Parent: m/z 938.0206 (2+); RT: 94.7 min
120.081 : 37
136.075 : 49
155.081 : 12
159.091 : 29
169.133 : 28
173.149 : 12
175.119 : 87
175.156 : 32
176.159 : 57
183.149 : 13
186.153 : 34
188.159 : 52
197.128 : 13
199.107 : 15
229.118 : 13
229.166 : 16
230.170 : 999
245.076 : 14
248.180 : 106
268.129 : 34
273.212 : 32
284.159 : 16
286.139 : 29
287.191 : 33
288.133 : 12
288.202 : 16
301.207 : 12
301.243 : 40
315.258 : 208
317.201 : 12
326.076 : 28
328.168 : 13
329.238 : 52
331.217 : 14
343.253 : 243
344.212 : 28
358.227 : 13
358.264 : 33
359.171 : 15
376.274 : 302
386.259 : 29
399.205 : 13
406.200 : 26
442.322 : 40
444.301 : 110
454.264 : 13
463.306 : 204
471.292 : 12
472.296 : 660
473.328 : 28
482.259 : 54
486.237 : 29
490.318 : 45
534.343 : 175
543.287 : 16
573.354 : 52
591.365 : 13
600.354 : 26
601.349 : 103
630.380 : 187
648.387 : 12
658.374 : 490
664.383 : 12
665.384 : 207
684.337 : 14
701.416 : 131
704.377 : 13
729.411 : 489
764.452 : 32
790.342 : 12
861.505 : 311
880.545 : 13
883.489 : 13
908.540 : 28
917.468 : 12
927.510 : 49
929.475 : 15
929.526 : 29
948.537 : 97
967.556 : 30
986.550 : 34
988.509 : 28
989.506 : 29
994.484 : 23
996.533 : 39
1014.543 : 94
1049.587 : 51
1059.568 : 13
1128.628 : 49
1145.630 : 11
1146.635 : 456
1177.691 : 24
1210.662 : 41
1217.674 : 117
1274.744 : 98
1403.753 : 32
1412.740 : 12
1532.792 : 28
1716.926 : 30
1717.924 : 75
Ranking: {"(tmt)-IEWAPTSPVMASK(tmt)": "confident, 99%"}
Modified residues: a TMT 6/10/11-plex tag on the N-terminus and a TMT 6/10/11-plex tag on K13
Monoisotopic mass: 1874.0378 Da
Error: -5.9 ppm
Explained intensity: 78%
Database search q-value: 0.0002
Protein's organism: Drosophila melanogaster
Observed mass: 1874.027 Da
Labelled peaks: 159.091 Imm-W | 169.133 PV-CO internal | 197.128 PV internal | 199.107 PT internal | 230.170 cleaved tag | 268.129 PTS-H2O internal | 284.159 SPV internal | 286.139 PTS internal | 315.258 a1 | 328.168 PVM internal | 343.253 b1 | 358.264 y1-H2O | 376.274 y1 | 399.205 PVMA internal | 444.301 a2 | 463.306 y2 | 472.296 b2 | 482.259 PTSPV internal | 486.237 PVMAS internal | 534.343 y3 | 630.380 a3 | 658.374 b3 | 665.384 y4 | 701.416 a4 | 729.411 b4 | 764.452 y5 | 861.505 y6 | 927.510 b6 | 948.537 y7 | 986.550 a7 | 996.533 b7-H2O | 1014.543 b7 | 1049.587 y8 | 1128.628 y9-H2O | 1146.635 y9 | 1210.662 b9 | 1217.674 y10 | 1403.753 y11 | 1412.740 b11 | 1532.792 y12

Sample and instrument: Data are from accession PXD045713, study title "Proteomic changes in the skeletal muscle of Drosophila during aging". The biological material was derived from Drosophila melanogaster. Experimental condition: run type: fraction series; strain: w1118; material: thorax (skeletal muscle), male; mixed conditions: age 1 week and 8 weeks; fraction: 2. The proteins underwent trypsin digestion. The instrument was Orbitrap Fusion, and the fragmentation method was HCD.